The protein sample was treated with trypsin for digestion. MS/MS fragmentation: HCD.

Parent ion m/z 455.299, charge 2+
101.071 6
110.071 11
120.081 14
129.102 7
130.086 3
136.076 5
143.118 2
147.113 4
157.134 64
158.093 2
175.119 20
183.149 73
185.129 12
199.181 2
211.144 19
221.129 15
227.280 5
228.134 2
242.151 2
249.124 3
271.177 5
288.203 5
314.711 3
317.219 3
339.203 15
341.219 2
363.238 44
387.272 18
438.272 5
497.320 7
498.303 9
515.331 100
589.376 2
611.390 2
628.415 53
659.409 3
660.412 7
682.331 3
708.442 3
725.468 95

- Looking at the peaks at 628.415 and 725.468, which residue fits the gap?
  The gap is 97.053, which matches proline (P), residue mass 97.053.

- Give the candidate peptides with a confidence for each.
  1. ALPIQVLR [99%]

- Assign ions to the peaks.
  101.07 = Imm-Q; 157.13 = a2; 158.09 = y1-NH3; 175.12 = y1; 183.15 = LP-CO internal; 185.13 = b2; 211.14 = LP internal; 228.13 = QV internal; 242.15 = IQ internal; 271.18 = y2-NH3; 288.20 = y2; 314.71 = y5^2; 339.20 = PIQ internal; 341.22 = IQV internal; 363.24 = y6^2; 387.27 = y3; 438.27 = PIQV internal; 497.32 = y4-H2O; 498.30 = y4-NH3; 515.33 = y4; 611.39 = y5-NH3; 628.42 = y5; 708.44 = y6-NH3; 725.47 = y6

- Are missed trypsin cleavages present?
  No site was missed.